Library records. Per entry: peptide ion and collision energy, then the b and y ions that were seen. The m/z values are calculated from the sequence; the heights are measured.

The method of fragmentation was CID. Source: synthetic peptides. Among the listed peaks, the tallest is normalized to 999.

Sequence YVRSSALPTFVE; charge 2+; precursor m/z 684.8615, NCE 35
247.129 50 y2
394.197 20 y3
419.240 30 b3
488.267 10 b9^2+
553.796 30 y10^2+
561.801 420 b10^2+
592.298 709 y5
593.304 220 b5
611.335 999 b11^2+
664.341 80 b6
705.382 60 y6
776.419 20 y7
777.425 919 b7
863.451 40 y8
874.478 20 b8
950.483 20 y9
975.526 70 b9
1106.584 30 y10
1122.594 210 b10
1221.663 40 b11

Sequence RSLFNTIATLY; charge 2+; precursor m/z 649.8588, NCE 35
295.165 353 y2
396.213 176 y3
416.737 118 b7^2+
452.256 118 b8^2+
467.250 294 y4
502.780 588 b9^2+
504.293 59 b4
559.322 999 b10^2+
618.336 118 b5
719.383 118 b6
832.468 646 b7
903.505 529 b8
1004.552 705 b9
1117.636 176 b10

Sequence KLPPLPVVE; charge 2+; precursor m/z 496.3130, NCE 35
148.060 128 y1
218.650 21 b4^2+
242.186 393 b2
247.129 266 y2
323.718 74 b6^2+
339.239 85 b3
346.197 21 y3
373.252 266 b7^2+
422.786 957 b8^2+
436.292 21 b4
443.250 500 y4
549.376 489 b5
556.334 32 y5
646.429 21 b6
653.387 159 y6
745.497 584 b7
750.440 999 y7
844.565 765 b8
863.524 64 y8

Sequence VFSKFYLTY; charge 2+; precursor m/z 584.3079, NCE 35
182.081 190 y1
247.144 270 b2
283.129 400 y2
334.176 30 b3
396.213 100 y3
443.247 10 b7^2+
462.271 60 b4
493.771 240 b8^2+
534.774 30 y8^2+
559.276 70 y4
609.340 80 b5
706.345 50 y5
772.403 210 b6
834.440 50 y6
885.487 549 b7
921.472 999 y7
986.535 659 b8
1068.540 50 y8

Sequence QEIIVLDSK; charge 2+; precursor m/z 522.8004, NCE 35
234.145 250 y2
258.108 60 b2
349.172 230 y3
371.193 60 b3
394.250 50 y7^2+
458.771 30 y8^2+
462.256 749 y4
484.277 30 b4
561.324 999 y5
583.345 20 b5
674.408 320 y6
696.429 20 b6
787.492 200 y7
811.456 120 b7
898.488 10 b8
916.535 20 y8

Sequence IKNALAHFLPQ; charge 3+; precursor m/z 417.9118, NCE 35
147.076 30 y1
244.129 220 y2
374.727 60 b7^2+
448.753 50 y8^2+
504.803 999 b9^2+
505.775 579 y9^2+
553.329 470 b10^2+

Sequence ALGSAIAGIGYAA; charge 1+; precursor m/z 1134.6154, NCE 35
381.177 20 y4
400.219 20 b5
494.261 20 y5
513.303 50 b6
551.282 90 y6
584.340 100 b7
622.320 240 y7
641.362 240 b8
735.404 90 y8
754.446 579 b9
806.441 40 y9
811.467 170 b10
950.494 80 y11
974.531 769 b11
1045.568 999 b12
1063.578 20 y12

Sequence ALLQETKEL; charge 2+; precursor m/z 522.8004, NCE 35
185.128 170 b2
261.145 180 y2
298.213 170 b3
374.198 30 y6^2+
389.239 170 y3
392.732 70 b7^2+
426.271 120 b4
430.740 679 y7^2+
457.253 779 b8^2+
487.282 60 y8^2+
490.287 270 y4
555.314 140 b5
619.330 330 y5
656.361 250 b6
747.388 410 y6
784.456 569 b7
860.472 350 y7
913.499 999 b8

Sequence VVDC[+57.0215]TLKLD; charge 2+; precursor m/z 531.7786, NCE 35
199.144 260 b2
247.129 290 y2
314.171 100 b3
375.224 290 y3
408.718 90 b7^2+
432.710 100 y7^2+
465.260 360 b8^2+
474.202 90 b4
482.244 50 y8^2+
488.308 150 y4
575.249 40 b5
589.356 150 y5
688.333 370 b6
749.386 140 y6
816.428 549 b7
864.413 999 y7
929.512 240 b8
963.482 40 y8

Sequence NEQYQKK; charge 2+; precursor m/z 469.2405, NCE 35
147.113 190 y1
244.093 404 b2
275.208 238 y2
283.668 48 y4^2+
347.698 214 y5^2+
372.151 262 b3
396.188 71 b6^2+
403.266 714 y3
412.219 666 y6^2+
535.215 190 b4
566.330 571 y4
663.273 214 b5
694.388 999 y5
791.368 119 b6
823.431 71 y6

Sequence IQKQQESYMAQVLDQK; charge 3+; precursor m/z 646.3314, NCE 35
242.150 60 b2
275.171 120 y2
365.708 30 y6^2+
370.245 20 b3
378.206 20 b6^2+
390.198 659 y3
401.227 40 y7^2+
421.722 40 b7^2+
466.747 20 y8^2+
498.303 40 b4
503.282 529 y4
548.279 80 y9^2+
568.774 260 b9^2+
591.795 50 y10^2+
602.351 310 y5
604.292 340 b10^2+
626.362 60 b5
668.322 160 b11^2+
717.856 410 b12^2+
720.345 40 y12^2+
730.409 290 y6
755.405 70 b6
774.398 999 b13^2+
784.375 60 y13^2+
801.446 380 y7
831.911 430 b14^2+
842.437 40 b7
848.422 400 y14^2+
895.941 90 b15^2+
912.451 80 y15^2+
932.487 210 y8
1005.500 60 b8
1095.550 40 y9
1136.541 40 b9
1182.582 30 y10
1207.578 20 b10

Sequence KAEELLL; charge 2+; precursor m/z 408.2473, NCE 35
132.102 999 y1
245.186 375 y2
329.182 62 b3
342.700 187 b6^2+
358.270 187 y3
571.309 125 b5
684.393 812 b6

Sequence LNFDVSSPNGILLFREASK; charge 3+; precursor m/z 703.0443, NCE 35
228.134 80 b2
375.203 70 b3
490.230 40 b4
567.338 10 y10^2+
589.298 140 b5
590.326 60 y5
672.885 120 y12^2+
676.330 40 b6
716.401 110 y13^2+
759.917 999 y14^2+
809.452 350 y15^2+
866.965 490 y16^2+
940.499 959 y17^2+
997.521 50 y18^2+